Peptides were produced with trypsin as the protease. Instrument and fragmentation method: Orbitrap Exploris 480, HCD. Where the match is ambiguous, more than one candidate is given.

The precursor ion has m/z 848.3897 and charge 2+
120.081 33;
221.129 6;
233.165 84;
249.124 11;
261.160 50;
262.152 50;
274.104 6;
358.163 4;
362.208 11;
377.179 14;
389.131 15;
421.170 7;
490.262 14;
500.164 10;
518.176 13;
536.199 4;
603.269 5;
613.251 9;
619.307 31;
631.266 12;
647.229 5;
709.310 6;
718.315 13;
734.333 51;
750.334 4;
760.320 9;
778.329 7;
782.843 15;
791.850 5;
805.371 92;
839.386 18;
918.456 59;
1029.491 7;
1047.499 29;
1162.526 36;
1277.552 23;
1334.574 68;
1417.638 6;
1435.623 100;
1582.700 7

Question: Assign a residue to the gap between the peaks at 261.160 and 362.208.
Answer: gap=101.048; residue=threonine (T); residue mass=101.048

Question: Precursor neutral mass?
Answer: Applying (m/z − 1.00728) × 2 yields 1694.765 Da.

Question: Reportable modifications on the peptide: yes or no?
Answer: Nope.

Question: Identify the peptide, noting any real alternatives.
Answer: IFTGDDELADELDSR (prob. 0.99)

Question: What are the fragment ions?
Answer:
1435.623	y13
805.371	y7
233.165	a2
1334.574	y12
918.456	y8
734.333	y6
262.152	y2
261.160	b2
1162.526	y10
120.081	imm(F)
619.307	y5
1047.499	y9
1277.552	y11
839.386	parent-H2O^2
389.131	TGDD internal
782.843	y14-H2O^2
377.179	y3
490.262	y4
718.315	y13^2
362.208	b3
249.124	FT internal
760.320	b7-H2O
1029.491	y9-H2O
1582.700	y14
778.329	b7
421.170	FTGD internal
709.310	y13-H2O^2
221.129	FT-CO internal
274.104	TGD internal
791.850	y14^2
750.334	a7
358.163	DEL internal

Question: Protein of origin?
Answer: Methyl-coenzyme M reductase subunit alpha (mcrA, Q6LWZ5, Methanococcus maripaludis), residues 169 to 183.

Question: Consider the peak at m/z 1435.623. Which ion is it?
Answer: m/z 1435.623 = y13; the last 13 residues (TGDDELADELDSR), charge 1+.

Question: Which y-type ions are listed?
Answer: y2, y3, y4, y5, y6, y7, y8, y9, y10, y11, y12, y13 and y14.

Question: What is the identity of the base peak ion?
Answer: Peak m/z 1435.623 -> y13: the last 13 residues (TGDDELADELDSR), charge 1+.